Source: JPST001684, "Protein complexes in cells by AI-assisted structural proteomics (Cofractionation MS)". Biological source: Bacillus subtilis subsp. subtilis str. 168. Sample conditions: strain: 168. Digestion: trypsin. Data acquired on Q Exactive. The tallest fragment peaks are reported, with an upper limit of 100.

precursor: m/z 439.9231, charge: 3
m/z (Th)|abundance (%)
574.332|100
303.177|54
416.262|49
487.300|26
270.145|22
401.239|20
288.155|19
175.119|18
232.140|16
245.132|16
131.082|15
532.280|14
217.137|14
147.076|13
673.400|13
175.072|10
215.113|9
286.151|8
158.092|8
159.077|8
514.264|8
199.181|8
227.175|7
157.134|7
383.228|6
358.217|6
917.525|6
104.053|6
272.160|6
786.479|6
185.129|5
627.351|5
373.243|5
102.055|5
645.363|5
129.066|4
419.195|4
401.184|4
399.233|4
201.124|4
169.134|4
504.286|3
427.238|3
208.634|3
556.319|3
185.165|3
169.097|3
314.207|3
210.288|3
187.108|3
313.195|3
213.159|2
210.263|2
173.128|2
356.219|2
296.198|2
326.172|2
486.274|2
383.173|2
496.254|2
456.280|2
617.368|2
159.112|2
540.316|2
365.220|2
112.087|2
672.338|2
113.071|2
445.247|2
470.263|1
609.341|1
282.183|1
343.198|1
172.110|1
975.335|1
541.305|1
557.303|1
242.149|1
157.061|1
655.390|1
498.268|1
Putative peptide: SSLIMLVSALAGR (confidence 99%)
Mods: none | Precursor error: -0.9 ppm | Bonds covered: 11 of 12 | Organism: Bacillus subtilis
Marked peaks: y6 = 574.332; y3 = 303.177; y4 = 416.262; y5 = 487.300; b3-H2O = 270.145; b4 = 401.239; b3 = 288.155; y1 = 175.119; y2 = 232.140; int. IM = 245.132; int. SA-CO = 131.082; b5 = 532.280; int. IM-CO = 217.137; a2 = 147.076; y7 = 673.400; b2 = 175.072; y2-NH3 = 215.113; y3-NH3 = 286.151; y1-NH3 = 158.092; int. SA = 159.077; int. LI-CO = 199.181; int. LI = 227.175; int. AL-CO = 157.134; b4-H2O = 383.228; int. LIM = 358.217; y9 = 917.525; imm M = 104.053; int. SAL = 272.160; y8 = 786.479; int. AL = 185.129; b6-H2O = 627.351; a4 = 373.243; b6 = 645.363; int. AG = 129.066; y4-NH3 = 399.233; int. SL = 201.124; a5 = 504.286; y4^2 = 208.634; y6-H2O = 556.319; int. LV-CO = 185.165; int. VS-H2O = 169.097; int. SLI = 314.207; int. VS = 187.108; int. LV = 213.159; int. SL-CO = 173.128; int. SLI-H2O = 296.198; a6 = 617.368; int. VS-CO = 159.112; imm R-NH3 = 112.087; int. SLIM = 445.247; int. SALA = 343.198; y6-NH3 = 557.303; int. LAG = 242.149; b2-H2O = 157.061; y7-H2O = 655.390